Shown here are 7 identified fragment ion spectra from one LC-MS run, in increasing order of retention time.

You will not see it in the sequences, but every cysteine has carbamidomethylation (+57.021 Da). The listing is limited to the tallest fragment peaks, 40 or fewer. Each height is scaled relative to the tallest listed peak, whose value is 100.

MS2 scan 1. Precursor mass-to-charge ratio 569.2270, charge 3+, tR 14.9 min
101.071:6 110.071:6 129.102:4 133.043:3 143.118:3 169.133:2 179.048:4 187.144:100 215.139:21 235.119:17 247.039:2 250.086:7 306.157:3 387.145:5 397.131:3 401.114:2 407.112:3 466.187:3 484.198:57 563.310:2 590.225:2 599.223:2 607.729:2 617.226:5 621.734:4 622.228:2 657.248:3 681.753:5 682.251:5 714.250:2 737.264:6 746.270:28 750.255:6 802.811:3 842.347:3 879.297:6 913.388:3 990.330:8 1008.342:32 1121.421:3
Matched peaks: 179.05 y1 +C, 250.09 y2 +A, 387.15 y3 +H, 484.20 y4 +P, 599.22 y5 +D, 714.25 y6 +D, 842.35 y7 +K, 913.39 y8 +A, 617.23 y10(2+) +CC, 681.75 y11(2+) +E, 746.27 y12(2+) +E, 802.81 y13(2+) +L, 215.14 b2 +TL, 466.19 y4-H2O, 737.26 y12-H2O(2+), 187.14 a2, 235.12 int(PH), 306.16 int(PHA), 110.07 immonium H, 133.04 immonium C(cam), 682.25 y11(2+) M+1
Rank 1: TLEECCAKDDPHAC (secure, 99%)

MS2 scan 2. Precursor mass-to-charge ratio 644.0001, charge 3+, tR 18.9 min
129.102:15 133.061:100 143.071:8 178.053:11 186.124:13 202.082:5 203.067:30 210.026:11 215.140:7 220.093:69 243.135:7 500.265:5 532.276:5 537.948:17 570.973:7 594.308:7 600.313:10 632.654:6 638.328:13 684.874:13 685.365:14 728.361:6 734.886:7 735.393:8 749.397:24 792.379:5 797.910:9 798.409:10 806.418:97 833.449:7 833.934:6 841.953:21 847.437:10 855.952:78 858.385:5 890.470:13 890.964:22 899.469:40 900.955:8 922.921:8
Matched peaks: 133.06 y1 +N, 220.09 y2 +S, 243.14 b2 +LE, 684.87 b11(2+), 749.40 b12(2+) +E, 806.42 b13(2+) +N, 855.95 b14(2+) +V, 899.47 b15(2+) +S, 202.08 y2-H2O, 203.07 y2-NH3, 797.91 b13-NH3(2+), 847.44 b14-NH3(2+), 890.47 b15-H2O(2+), 215.14 a2, 638.33 prec-NH3(3+), 186.12 int(GK), 798.41 b13-NH3(2+) M+1, 890.96 b15-H2O(2+) M+1
Rank 1: LEGKKWRVENQENVSN (probable, 90%)

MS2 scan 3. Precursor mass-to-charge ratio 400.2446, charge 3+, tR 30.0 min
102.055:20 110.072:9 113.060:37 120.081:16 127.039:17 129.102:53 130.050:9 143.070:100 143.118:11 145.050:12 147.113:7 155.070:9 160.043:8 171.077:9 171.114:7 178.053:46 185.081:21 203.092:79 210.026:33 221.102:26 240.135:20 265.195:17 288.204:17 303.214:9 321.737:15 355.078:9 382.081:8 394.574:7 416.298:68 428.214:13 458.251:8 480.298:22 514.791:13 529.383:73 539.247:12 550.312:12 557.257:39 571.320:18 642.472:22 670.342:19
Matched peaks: 147.11 y1 +K, 303.21 y2 +R, 416.30 y3 +I, 529.38 y4 +L, 265.20 y4(2+), 642.47 y5 +L, 321.74 y5(2+), 480.30 y8(2+) +STE, 240.14 b2 +[-17.0265]-QK, 428.21 b4 +ST, 557.26 b5 +E, 670.34 b6 +L, 129.10 y1-H2O, 539.25 b5-H2O, 102.06 immonium E
Rank 1: [-17.0265]-QKSTELLIRK (secure, 99%)

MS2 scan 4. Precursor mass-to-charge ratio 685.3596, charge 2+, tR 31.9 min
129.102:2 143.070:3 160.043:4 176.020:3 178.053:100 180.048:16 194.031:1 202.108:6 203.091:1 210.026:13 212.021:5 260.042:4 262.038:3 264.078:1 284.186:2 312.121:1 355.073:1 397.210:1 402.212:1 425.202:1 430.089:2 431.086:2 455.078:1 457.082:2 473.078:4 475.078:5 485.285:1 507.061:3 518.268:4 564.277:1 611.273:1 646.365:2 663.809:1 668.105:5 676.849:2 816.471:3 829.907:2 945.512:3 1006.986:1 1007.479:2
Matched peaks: 518.27 y5, 646.37 y6 +K, 816.47 y8 +GL, 945.51 y9 +E, 312.12 b3 +[-17.0265]-QAE, 425.20 b4 +I, 611.27 b6 +EG, 397.21 a4, 676.85 prec-NH3(2+)
Rank 1: [-17.0265]-QAEIEGLKGQRAS (probable, 90%)

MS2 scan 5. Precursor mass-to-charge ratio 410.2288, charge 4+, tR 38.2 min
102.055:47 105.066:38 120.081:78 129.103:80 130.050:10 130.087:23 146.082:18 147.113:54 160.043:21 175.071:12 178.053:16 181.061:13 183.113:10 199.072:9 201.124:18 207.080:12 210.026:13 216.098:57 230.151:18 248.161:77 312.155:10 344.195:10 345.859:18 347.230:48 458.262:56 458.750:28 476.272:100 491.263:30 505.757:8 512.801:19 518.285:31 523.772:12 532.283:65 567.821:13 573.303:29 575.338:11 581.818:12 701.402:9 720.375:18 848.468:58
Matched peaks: 147.11 y1 +K, 248.16 y2 +T, 347.23 y3 +V, 476.27 y4 +E, 575.34 y5 +V, 216.10 b2 +SQ, 344.20 b3 +K, 491.26 b4 +F, 458.75 b8(2+), 532.28 b9(2+) +F, 581.82 b10(2+) +V, 129.10 y1-H2O, 130.09 y1-NH3, 230.15 y2-H2O, 458.26 y4-H2O, 199.07 b2-NH3, 523.77 b9-NH3(2+), 573.30 b10-NH3(2+), 183.11 int(VT-H2O), 201.12 int(VT), 102.06 immonium E, 120.08 immonium F
Rank 1: SQKFPKAEFVEVTK (secure, 99%)

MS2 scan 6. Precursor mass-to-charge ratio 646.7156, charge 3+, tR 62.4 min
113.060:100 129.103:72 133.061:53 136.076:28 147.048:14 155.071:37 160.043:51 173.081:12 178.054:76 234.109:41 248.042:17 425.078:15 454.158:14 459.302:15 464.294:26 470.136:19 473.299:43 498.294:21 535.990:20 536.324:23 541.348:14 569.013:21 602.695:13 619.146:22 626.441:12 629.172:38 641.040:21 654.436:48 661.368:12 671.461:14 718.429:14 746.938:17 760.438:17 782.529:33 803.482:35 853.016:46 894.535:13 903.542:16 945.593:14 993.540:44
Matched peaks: 133.06 y1 +N, 234.11 y2 +T, 993.54 y9, 541.35 b5, 654.44 b6 +L, 782.53 b7 +K, 945.59 b8 +Y, 473.30 b8(2+), 853.02 b15(2+), 903.54 b16(2+) +T, 464.29 b8-H2O(2+), 894.54 b16-H2O(2+), 626.44 a6, 641.04 prec-NH3(3+), 136.08 immonium Y
Rank 1: RGILTLKYPIEHGIITN (probable, 90%)

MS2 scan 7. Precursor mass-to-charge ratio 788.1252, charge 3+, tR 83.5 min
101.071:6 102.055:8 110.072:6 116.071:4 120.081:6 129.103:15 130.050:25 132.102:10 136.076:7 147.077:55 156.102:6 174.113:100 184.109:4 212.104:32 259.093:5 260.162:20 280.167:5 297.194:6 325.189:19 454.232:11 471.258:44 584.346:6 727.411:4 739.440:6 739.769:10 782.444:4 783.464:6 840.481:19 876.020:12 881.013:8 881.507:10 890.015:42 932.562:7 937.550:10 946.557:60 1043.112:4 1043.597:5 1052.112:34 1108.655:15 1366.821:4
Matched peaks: 147.08 y1 +Q, 260.16 y2 +I, 471.26 y4 +PN, 584.35 y5 +L, 259.09 b2 +EE, 727.41 b6, 840.48 b7 +L, 1366.82 b12, 783.46 b14(2+) +AQ, 890.02 b17(2+) +GGV, 946.56 b18(2+) +L, 1052.11 b20(2+) +PN, 1108.66 b21(2+) +I, 130.05 y1-NH3, 454.23 y4-NH3, 881.01 b17-H2O(2+), 881.51 b17-NH3(2+), 937.55 b18-H2O(2+), 1043.11 b20-H2O(2+), 1043.60 b20-NH3(2+), 102.06 a1, 782.44 prec-NH3(3+), 184.11 int(PN-CO), 212.10 int(PN), 325.19 int(LPN), 101.07 immonium Q
Rank 1: EELNKLLGRVTIAQGGVLPNIQ (probable, 90%)

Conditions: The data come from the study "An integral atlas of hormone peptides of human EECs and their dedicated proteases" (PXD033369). Organism(s): Homo sapiens. Lysates: urea lysis, methanol/chloroform peptide extraction; supernatants acidified. Reduction/alkylation, Oasis HLB SPE. Nano-LC C18 (Poroshell 50 cm), 95 min gradient, Orbitrap Exploris 480 DDA, stepped HCD. Take into account that no protease digestion was applied to these peptides. Instrument | Orbitrap Exploris 480.